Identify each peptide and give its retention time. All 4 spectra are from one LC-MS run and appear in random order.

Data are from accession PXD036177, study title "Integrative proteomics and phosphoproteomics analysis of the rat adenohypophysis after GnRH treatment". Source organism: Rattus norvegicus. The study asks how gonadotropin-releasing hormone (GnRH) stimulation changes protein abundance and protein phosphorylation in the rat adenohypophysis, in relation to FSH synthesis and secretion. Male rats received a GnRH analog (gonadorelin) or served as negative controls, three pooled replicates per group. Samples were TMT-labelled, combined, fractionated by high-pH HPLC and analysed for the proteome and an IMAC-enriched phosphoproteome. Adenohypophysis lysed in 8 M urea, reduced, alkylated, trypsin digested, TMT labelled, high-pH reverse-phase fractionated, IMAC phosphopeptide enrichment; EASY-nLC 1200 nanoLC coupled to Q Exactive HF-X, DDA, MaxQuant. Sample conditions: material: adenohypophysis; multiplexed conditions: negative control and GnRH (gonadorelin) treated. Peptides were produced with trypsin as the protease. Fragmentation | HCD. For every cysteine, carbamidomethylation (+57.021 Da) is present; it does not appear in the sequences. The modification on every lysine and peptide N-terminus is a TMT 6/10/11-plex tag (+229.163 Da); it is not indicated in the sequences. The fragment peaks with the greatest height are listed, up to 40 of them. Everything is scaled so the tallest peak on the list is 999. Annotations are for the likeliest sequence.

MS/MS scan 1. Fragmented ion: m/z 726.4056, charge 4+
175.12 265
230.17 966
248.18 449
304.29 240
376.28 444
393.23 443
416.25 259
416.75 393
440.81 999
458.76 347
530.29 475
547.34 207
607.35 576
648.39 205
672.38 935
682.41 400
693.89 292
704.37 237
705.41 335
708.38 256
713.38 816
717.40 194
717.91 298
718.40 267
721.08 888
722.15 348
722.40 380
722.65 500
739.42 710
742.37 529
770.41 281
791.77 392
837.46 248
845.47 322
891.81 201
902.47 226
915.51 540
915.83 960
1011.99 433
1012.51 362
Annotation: 376.28 y1 | 440.81 y3++ | 682.41 y8++ | 739.42 y9++ | 845.47 y11++ | 902.47 y12++ | 721.08 y13+++ | 791.77 y15+++ | 837.46 y16+++ | 393.23 b1 | 530.29 b2 | 742.37 b4 | 607.35 b6++ | 713.38 b8++ | 770.41 b9++ | 1011.99 b14++ | 704.37 b8-H2O++ | 722.15 precursor-NH3++++ | 230.17 intact tag | 722.40 precursor-NH3++++ isotope | 722.65 precursor-NH3++++ 2nd isotope
Sequence: YHPDKNPDNPEAADKFK
Reliability: 99%
Other candidates: none close
RT (min): 26.9

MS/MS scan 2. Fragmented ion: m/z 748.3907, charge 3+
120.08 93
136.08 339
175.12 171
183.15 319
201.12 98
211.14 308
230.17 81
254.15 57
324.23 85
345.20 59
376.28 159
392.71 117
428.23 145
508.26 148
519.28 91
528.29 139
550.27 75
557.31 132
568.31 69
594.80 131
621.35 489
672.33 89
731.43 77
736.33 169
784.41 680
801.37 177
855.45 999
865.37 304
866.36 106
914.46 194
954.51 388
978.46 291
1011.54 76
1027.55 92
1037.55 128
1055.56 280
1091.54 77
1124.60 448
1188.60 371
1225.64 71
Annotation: 175.12 y1 | 550.27 y4 | 736.33 y6 | 865.37 y7 | 978.46 y8 | 1091.54 y9 | 1188.60 y10 | 594.80 y10++ | 345.20 b1 | 508.26 b2 | 621.35 b3 | 784.41 b4 | 855.45 b5 | 954.51 b6 | 1055.56 b7 | 557.31 y5-CH4SO | 672.33 y6-CH4SO | 801.37 y7-CH4SO | 914.46 y8-CH4SO | 1124.60 y10-CH4SO | 1225.64 y11-CH4SO | 1037.55 b7-H2O | 183.15 internal PL-CO | 201.12 internal VT | 211.14 internal PL | 324.23 internal PLL | 136.08 Imm-Y | 230.17 intact tag
Sequence: DYIYAVTPLLEDALM[Oxidation]DR
Reliability: 99%
Other candidates: none close
RT (min): 55.9

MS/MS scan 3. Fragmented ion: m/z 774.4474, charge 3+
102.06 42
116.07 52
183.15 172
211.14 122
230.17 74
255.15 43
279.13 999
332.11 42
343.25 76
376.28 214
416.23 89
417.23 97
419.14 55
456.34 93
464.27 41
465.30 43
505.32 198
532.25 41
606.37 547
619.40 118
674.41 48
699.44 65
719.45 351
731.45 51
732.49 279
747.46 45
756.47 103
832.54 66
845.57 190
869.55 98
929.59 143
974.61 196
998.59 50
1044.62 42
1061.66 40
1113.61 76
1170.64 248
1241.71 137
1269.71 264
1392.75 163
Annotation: 376.28 y1 | 505.32 y2 | 606.37 y3 | 719.45 y4 | 832.54 y5 | 929.59 y6 | 465.30 y6++ | 1044.62 y7 | 343.25 b1 | 456.34 b2 | 619.40 b3 | 732.49 b4 | 845.57 b5 | 974.61 b6 | 1061.66 b7 | 1392.75 b10 | 183.15 internal PI-CO | 211.14 internal PI | 332.11 internal TDD | 419.14 internal STDD | 102.06 Imm-E | 230.17 intact tag
Sequence: LLYLLESTDDPIITEK
Reliability: 99%
Other candidates: none close
RT (min): 56.2

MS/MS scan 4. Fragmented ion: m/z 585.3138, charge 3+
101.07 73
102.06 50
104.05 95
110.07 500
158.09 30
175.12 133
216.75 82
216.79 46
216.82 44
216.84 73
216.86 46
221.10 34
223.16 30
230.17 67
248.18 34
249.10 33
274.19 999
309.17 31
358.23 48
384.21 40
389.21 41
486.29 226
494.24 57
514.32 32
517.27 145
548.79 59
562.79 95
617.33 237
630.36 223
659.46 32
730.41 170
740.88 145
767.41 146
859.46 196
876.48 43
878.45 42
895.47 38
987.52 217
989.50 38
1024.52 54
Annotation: 175.12 y1 | 274.19 y2 | 389.21 y3 | 517.27 y4 | 630.36 y5 | 767.41 y6 | 384.21 y6++ | 895.47 y7 | 1024.52 y8 | 358.23 b1 | 486.29 b2 | 617.33 b3 | 730.41 b4 | 859.46 b5 | 987.52 b6 | 562.79 b7++ | 740.88 b10++ | 158.09 y1-NH3 | 878.45 y7-NH3 | 494.24 internal HLQD | 101.07 Imm-Q | 102.06 Imm-E | 104.05 Imm-M | 110.07 Imm-H | 230.17 intact tag
Sequence: QQMLEQHLQDVR
Reliability: 99%
Other candidates: none close
RT (min): 29.5